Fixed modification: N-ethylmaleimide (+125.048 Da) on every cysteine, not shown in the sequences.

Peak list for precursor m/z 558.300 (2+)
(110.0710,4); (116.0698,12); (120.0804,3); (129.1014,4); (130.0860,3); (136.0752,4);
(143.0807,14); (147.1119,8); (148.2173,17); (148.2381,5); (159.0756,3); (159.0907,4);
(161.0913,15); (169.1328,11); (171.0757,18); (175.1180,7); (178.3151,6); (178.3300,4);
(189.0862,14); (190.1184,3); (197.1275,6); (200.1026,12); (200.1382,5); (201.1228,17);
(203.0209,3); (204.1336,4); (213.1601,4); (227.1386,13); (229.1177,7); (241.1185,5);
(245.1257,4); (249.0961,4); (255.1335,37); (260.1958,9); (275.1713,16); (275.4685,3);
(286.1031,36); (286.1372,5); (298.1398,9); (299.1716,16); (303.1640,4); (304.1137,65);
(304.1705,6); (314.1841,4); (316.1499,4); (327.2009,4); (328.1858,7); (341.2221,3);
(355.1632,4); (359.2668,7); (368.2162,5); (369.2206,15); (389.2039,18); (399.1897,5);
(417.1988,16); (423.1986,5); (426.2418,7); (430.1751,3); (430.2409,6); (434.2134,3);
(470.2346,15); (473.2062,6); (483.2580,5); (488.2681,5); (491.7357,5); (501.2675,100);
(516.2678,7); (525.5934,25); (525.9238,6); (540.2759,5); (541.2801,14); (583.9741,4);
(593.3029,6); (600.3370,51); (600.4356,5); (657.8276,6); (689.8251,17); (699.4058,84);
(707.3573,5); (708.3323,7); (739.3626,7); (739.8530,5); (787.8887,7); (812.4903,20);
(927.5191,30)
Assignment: STDIVVPEAGK [0.99]
Modifications: none; Chemical formula: C48H82N12O18; Intensity explained: 58%; Bond coverage: 8 of 10; Stretches of unproven order: S1-T2, P7-E8
Fragment matches:
m/z 129.1014: y1-H2O+
m/z 130.0860: y1-NH3+
m/z 147.1119: y1+
m/z 161.0913: a2+
m/z 169.1328: internal VP-CO
m/z 171.0757: b2-H2O+
m/z 189.0862: b2+
m/z 197.1275: internal VP
m/z 201.1228: internal DI-CO
m/z 204.1336: y2+
m/z 213.1601: internal IV
m/z 229.1177: internal DI
m/z 275.1713: y3+
m/z 286.1031: b3-H2O+
m/z 298.1398: internal PEA
m/z 304.1137: b3+
m/z 328.1858: internal DIV
m/z 355.1632: internal PEAG
m/z 389.2039: a4+
m/z 399.1897: b4-H2O+
m/z 417.1988: b4+
m/z 483.2580: y5-H2O+
m/z 501.2675: y5+
m/z 516.2678: b5+
m/z 600.3370: y6+
m/z 699.4058: y7+
m/z 812.4903: y8+
m/z 927.5191: y9+

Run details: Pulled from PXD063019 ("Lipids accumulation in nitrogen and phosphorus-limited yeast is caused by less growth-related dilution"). The study covers Yarrowia lipolytica and Rhodotorula toruloides. Recorded for this sample: strain: IFO0880; material: cells; method: label-free data-dependent acquisition, Orbitrap Fusion Lumos. The proteins were cleaved with trypsin. Fragmentation: HCD.